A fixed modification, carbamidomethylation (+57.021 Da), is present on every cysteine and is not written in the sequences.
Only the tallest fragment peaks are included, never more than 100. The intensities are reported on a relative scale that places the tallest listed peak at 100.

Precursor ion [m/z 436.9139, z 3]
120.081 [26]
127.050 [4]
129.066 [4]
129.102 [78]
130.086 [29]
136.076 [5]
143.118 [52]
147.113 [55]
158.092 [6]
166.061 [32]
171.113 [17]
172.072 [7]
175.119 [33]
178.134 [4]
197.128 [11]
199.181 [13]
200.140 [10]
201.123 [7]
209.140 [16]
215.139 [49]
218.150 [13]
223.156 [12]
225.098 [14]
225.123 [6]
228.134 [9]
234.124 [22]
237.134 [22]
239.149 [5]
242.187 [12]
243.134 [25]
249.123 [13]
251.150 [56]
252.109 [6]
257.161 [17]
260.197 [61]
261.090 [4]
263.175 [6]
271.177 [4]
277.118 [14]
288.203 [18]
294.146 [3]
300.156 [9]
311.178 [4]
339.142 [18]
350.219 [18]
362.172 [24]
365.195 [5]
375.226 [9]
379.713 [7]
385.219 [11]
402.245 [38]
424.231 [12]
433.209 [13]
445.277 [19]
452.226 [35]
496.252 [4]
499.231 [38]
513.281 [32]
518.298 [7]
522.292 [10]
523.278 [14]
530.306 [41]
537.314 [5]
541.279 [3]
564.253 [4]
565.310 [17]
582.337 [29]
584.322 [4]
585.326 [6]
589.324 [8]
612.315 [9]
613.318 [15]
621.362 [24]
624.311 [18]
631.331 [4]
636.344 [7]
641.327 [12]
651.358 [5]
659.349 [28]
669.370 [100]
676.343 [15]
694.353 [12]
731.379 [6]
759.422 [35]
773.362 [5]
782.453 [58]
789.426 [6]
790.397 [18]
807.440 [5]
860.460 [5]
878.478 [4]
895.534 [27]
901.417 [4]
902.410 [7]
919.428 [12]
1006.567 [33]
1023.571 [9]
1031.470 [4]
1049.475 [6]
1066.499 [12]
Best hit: GGGIELISHNIAK
Estimated confidence: 99%
Not ruled out: n/a
Mods: none
Elemental formula: C57H97N17O18
Error: +0.1 ppm
Backbone bonds with an ion: 8 of 12
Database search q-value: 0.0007
Neutral mass: 1307.720 Da
Labelled peaks:
y1-H2O: 129.102
y1-NH3: 130.086
y1: 147.113
b3: 172.072
y2-H2O: 200.140
y2-NH3: 201.123
y2: 218.150
internal-GGI: 228.134
internal-GIE: 300.156
internal-SHN: 339.142
internal-HNI: 365.195
y4: 445.277
internal-ISHN: 452.226
y5-NH3: 565.310
y5: 582.337
y6-H2O: 651.358
y6: 669.370
y7: 782.453
y8: 895.534
y9-H2O: 1006.567
Another precursor seems to contribute: IKFEMEQNLR, 3+, precursor 436.56. Ions: y1 175.119, b2 242.187, y2 288.203, y3 402.245, b4 518.298, y4 530.306, y5 659.349, y7 919.428, y8 1066.499

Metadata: Sample details: organism: Cuerna striata; material: spermatostyles (pooled from several males); extract: SDS-PAGE gel slice, in-gel tryptic digest; fraction: gel slice 2. Proteins were digested with trypsin. Instrument = Orbitrap Fusion Lumos.